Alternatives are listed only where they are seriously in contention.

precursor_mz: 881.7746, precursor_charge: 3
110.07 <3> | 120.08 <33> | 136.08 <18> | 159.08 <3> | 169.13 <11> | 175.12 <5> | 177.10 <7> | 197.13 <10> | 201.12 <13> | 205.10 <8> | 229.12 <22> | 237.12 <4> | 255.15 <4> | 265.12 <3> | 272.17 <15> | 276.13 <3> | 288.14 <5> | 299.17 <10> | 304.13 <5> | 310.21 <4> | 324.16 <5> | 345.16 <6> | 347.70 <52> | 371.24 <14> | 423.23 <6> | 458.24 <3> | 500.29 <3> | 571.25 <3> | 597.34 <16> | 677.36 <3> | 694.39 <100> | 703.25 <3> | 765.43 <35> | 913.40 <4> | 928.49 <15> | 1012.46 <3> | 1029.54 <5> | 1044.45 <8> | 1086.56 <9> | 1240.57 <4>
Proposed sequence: VELN(+0.98)DGHFMPVLGFGTYAPPEVPR
Match probability: 0.99
PTMs: deamidation on N4
Theoretical neutral mass: 2642.2839 Da
Error: +6.8 ppm
Explained intensity: 94%
Backbone bonds with an ion: 15 of 23
Taxon: Homo sapiens
Observed mass: 2642.302 Da
Explained peaks: 110.07 imm(H); 120.08 imm(F); 136.08 imm(Y); 159.08 int(GT); 169.13 int(PV-CO); 175.12 y1; 177.10 int(GF-CO); 197.13 int(PV); 201.12 a2; 205.10 int(GF); 229.12 b2; 237.12 int(TY-CO); 255.15 y2-NH3; 265.12 int(TY); 272.17 y2; 299.17 y5 2+; 310.21 int(PVL); 324.16 int(PPE); 347.70 y6 2+; 371.24 y3; 423.23 int(PPEV); 500.29 y4; 571.25 b10 2+; 597.34 y5; 677.36 y6-NH3; 694.39 y6; 765.43 y7; 913.40 b8; 928.49 y8; 1029.54 y9; 1044.45 b9; 1086.56 y10; 1240.57 b11

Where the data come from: The sample comes from Homo sapiens. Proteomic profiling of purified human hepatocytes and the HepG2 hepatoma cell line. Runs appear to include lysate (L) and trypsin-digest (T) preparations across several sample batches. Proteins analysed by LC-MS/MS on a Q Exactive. Conditions of this sample: method: Q Exactive, LC-MS/MS. Digestion: trypsin. The spectra were recorded with HCD fragmentation.